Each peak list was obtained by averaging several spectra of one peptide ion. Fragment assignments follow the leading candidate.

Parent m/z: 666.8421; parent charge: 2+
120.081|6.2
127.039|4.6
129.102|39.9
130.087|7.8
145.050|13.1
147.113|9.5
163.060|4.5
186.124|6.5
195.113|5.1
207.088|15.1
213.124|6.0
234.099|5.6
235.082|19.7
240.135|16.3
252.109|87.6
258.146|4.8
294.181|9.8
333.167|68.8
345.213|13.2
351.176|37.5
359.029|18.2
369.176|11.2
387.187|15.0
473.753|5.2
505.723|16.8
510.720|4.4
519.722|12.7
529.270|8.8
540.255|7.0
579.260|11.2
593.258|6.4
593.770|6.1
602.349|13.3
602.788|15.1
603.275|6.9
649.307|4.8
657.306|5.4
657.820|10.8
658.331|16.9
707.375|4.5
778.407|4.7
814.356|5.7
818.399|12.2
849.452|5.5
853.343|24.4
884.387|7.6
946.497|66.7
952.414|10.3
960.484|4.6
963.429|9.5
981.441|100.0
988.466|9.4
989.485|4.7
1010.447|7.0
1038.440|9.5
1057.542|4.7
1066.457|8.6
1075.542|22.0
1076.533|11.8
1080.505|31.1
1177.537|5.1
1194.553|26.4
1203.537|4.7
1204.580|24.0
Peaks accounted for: 707.375 y7, 778.407 y8, 849.452 y9, 946.497 y10, 473.753 y10++, 1075.542 y11, 1204.580 y12, 602.788 y12++, 258.146 b2, 387.187 b3, 1057.542 y11-H2O, 529.270 y11-H2O++, 240.135 b2-H2O, 369.176 b3-H2O, 658.331 prec-NH3++, 1076.533 y11 M+1
Proposed peptide: KEEPAAATPAPTK with a sodium ion in place of a proton (+21.982 Da); the site is not settled
Match probability: 99%
Not ruled out: none

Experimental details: Source organism: Escherichia coli. Precursors were fragmented using HCD.